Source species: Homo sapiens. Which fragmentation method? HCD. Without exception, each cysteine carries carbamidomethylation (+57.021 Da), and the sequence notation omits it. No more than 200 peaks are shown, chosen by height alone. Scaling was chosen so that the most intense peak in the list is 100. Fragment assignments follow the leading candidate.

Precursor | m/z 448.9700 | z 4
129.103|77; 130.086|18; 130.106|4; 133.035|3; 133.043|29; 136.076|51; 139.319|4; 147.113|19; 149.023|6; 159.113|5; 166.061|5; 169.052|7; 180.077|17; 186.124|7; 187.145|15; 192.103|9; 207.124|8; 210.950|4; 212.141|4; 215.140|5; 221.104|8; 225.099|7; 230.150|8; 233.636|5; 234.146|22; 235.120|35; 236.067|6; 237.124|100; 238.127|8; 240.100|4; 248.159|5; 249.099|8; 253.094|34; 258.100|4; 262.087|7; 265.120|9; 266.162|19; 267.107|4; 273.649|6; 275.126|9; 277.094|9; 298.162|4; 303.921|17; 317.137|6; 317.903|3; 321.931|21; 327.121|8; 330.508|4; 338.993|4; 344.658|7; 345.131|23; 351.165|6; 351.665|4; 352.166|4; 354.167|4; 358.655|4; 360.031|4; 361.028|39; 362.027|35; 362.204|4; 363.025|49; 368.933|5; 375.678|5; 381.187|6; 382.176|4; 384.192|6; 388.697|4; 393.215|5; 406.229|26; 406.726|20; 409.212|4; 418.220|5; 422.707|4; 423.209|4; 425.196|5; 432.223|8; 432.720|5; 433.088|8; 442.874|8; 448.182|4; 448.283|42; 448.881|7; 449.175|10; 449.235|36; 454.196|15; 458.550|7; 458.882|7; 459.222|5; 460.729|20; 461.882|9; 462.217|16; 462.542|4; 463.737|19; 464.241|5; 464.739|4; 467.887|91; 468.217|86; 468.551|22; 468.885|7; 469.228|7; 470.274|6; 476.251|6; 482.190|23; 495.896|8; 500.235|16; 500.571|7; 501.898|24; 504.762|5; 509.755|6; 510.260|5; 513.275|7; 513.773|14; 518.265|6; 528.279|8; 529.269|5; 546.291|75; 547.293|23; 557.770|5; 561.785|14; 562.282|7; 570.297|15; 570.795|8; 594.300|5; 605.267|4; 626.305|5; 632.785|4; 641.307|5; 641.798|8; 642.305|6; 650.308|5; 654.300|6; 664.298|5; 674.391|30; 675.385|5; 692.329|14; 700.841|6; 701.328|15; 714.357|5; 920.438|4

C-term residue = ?
K, lysine.

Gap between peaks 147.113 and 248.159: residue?
Gap of 101.046 observed, consistent with residue mass 101.048 for threonine (T).

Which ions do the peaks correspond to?
y1+	147.11
y2+	248.16
y3+	362.20
y5+	546.29
y5++	273.65
y6+	674.39
y7++	406.23
y8++	463.74
y9++	513.28
y10++	570.30
y11++	650.31
y12++	700.84
b2+	230.15
b3+	393.22
b5+	654.30
y1-H2O+	129.10
y1-NH3+	130.09
y5-H2O+	528.28
y5-NH3+	529.27
y9-NH3++	504.76
y10-NH3++	561.79
y11-H2O++	641.31
y11-NH3++	641.80
y12-NH3++	692.33
b2-H2O+	212.14
b4-H2O+	476.25
b7-H2O++	425.20
b11-NH3++	664.30
internal-VDH	352.17
internal-DHK	381.19
imm(C(cam))	133.04
imm(Y)	136.08
y1-H2O+ M+1	130.11
y8++ M+1	464.24
y8++ M+2	464.74
y5+ M+1	547.29
y10-NH3++ M+1	562.28
y10++ M+1	570.80
y11-NH3++ M+1	642.31

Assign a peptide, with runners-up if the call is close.
KTYTCNVDHKPSNTK 0.99

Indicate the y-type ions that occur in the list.
y1, y2, y3, y5, y6, y7, y8, y9, y10, y11 and y12.

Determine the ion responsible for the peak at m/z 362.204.
Ion y3+ is the peak at m/z 362.204: the last 3 residues (NTK), charge 1+.